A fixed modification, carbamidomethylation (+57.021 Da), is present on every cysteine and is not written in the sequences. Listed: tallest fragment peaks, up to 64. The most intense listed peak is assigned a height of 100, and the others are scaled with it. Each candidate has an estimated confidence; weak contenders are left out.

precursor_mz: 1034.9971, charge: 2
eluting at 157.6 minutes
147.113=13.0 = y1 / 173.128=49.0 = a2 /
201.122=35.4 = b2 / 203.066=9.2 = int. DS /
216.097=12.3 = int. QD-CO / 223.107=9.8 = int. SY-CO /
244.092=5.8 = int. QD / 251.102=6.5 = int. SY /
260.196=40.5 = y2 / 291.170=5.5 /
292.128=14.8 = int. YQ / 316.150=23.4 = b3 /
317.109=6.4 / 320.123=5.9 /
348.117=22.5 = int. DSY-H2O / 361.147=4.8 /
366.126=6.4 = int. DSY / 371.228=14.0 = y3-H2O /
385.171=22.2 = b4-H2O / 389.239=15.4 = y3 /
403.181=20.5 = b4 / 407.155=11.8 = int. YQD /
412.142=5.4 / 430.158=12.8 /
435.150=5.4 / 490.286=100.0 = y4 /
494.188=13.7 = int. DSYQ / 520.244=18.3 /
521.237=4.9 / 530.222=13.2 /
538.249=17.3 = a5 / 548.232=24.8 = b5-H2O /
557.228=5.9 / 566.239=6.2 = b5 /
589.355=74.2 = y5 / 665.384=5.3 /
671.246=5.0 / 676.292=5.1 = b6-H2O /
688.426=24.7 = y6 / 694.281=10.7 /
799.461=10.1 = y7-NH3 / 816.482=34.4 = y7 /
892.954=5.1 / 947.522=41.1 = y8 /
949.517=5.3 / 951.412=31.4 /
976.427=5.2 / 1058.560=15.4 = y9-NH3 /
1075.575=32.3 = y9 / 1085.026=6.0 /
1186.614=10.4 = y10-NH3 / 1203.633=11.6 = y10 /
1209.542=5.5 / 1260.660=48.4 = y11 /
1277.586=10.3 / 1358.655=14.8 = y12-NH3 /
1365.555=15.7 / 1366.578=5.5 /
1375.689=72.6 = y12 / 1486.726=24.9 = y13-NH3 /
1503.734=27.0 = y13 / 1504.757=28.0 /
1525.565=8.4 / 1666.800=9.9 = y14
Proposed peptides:
- SIDSYQDGQQMQVVTELK, high
Chemical formula: C87H141N23O33S | Theoretical neutral mass: 2067.9783 Da | Precursor error: +0.7 ppm | Protein match: Homeobox protein PKNOX1 (PKNOX1, P55347) | Species: Homo sapiens | Observed mass: 2067.980 Da | Order taken from the database: S1-I2

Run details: Species sampled: Homo sapiens. Sample details: strain: K562; treatment: none (nuclear proteome); extract: nuclear extract, FASP digest; method: label-free, SAX fractionation; fraction: SAX pH 8. The experiment used HCD for fragmentation.